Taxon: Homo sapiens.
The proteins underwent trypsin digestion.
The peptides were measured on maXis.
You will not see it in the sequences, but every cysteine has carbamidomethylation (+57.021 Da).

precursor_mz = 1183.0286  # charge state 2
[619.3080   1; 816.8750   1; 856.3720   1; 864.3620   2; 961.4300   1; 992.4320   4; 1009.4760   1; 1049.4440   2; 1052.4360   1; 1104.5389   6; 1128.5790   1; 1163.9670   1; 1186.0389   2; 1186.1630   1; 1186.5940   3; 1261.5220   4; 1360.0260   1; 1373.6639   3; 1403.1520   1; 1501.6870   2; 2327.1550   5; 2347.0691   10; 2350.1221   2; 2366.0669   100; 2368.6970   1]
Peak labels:
619.3080 y5
1104.5389 y9
1373.6639 y12
1501.6870 y14
864.3620 b9
992.4320 b11
1049.4440 b12
1261.5220 b14
Candidate sequences:
* AFAGTGTEEGAGPDPQM(ox)LSEEVR - 0.60
Precursor neutral mass: 2364.043 Da